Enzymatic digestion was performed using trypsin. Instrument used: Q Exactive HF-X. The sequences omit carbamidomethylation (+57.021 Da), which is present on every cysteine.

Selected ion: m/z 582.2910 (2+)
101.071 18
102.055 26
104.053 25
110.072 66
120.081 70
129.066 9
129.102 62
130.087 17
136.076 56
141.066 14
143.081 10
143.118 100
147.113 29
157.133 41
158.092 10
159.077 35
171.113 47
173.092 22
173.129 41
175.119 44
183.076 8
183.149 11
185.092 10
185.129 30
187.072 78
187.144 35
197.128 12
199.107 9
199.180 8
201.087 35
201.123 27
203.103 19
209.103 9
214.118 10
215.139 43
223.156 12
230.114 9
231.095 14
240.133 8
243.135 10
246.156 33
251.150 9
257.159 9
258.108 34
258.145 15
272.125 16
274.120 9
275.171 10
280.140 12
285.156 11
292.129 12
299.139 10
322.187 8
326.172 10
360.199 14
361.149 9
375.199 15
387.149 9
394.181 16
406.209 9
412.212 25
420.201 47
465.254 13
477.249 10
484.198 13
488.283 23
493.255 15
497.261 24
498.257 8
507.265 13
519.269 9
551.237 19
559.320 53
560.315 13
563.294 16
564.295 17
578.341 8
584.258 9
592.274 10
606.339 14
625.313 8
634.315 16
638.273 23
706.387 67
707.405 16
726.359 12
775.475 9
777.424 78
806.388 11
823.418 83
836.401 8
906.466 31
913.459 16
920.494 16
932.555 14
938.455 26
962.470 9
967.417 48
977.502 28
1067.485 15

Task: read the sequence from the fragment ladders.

The precursor has m/z 582.2910 and charge 2+, which gives a neutral mass of 1162.567 Da.

y-ion ladder, read starting at the C-terminus, from H2O plus a proton (19.018):
y1 175.119: +156.101 = R
y2 246.156: +71.037 = A
y3 375.199: +129.043 = E
y4 488.283: +113.084 = L/I
y5 559.320: +71.037 = A
y6 706.387: +147.067 = F
y7 777.424: +71.037 = A
y8 906.466: +129.042 = E
y9 977.502: +71.036 = A
Interval from the last y ion to the full peptide (MH+): 186.07 = perhaps W, or A + D, or E + G (order unknown)

b series (read from the N-terminus; start 1.007, a proton):
b 187.072: +186.065 = perhaps W, or A + D, or E + G (order unknown)
b 258.108: +71.036 = A
b 387.149: +129.041 = E

From these steps alone: [186.065]AEAFALEAR. L = Leu or Ile.

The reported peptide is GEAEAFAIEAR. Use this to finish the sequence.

Gap 186.065 -> GE (186.064)
The whole peptide comes to 1162.562 Da, against 1162.567 measured.

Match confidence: high, 99%
Fragment assignments: [(187.072, "b2+"), (777.424, "y7+"), (120.081, "imm. F"), (706.387, "y6+"), (559.320, "y5+"), (175.119, "y1+"), (159.077, "a2+"), (258.108, "b3+"), (246.156, "y2+"), (906.466, "y8+"), (977.502, "y9+"), (102.055, "imm. E"), (488.283, "y4+"), (272.125, "int. AEA"), (375.199, "y3+"), (158.092, "y1-NH3+"), (230.114, "a3+"), (387.149, "b4+")]